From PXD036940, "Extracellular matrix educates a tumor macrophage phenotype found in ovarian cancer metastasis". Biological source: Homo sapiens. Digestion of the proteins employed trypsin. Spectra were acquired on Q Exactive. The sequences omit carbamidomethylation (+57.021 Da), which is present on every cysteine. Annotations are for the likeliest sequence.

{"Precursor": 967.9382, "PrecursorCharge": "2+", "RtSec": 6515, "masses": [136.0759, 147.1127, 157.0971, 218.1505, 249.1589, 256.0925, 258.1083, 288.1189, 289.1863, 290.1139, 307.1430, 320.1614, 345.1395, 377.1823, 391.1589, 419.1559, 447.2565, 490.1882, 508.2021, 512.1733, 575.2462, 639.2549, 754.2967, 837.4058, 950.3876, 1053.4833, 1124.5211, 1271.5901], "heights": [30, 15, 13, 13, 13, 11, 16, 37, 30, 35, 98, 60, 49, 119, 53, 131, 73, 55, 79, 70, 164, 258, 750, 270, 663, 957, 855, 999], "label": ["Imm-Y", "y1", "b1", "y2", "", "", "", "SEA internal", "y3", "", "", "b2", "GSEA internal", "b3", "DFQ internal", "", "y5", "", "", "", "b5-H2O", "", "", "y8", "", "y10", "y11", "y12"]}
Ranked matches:
1. (+43.01)-LYGSEAFATDFQDSAAAK | 90%
Theoretical neutral mass: 1933.8694 Da
Share of listed intensity explained: 63%
Bonds covered: 11 of 17
From protein: Alpha-1-antichymotrypsin (SERPINA3, P01011)
Observed mass: 1933.862 Da
Residues the ladder does not order: S4-A6, T9-D10, F11-D13, S14-A15